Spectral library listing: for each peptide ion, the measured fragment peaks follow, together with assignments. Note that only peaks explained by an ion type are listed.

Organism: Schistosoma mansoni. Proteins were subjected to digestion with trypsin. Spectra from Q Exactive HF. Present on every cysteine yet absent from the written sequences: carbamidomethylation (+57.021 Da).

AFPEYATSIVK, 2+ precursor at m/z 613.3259
	(86.096 23) imm. L/I
	(120.081 69) imm. F
	(129.102 12) y1-18
	(130.086 10) y1-17
	(136.075 12) imm. Y
	(147.112 15) y1
	(191.117 46) a2
	(199.107 36) internal-PE-28
	(201.122 3) internal-SI
	(219.112 5) b2
	(227.102 40) internal-PE
	(246.181 13) y2
	(390.165 11) internal-PEY
	(446.296 9) y4
	(461.201 8) internal-PEYA
	(547.344 14) y5
	(562.249 4) internal-PEYAT
	(618.380 25) y6
	(649.282 8) internal-PEYATS
	(781.443 100) y7
	(910.486 65) y8
	(1007.538 69) y9
Confidence: 99%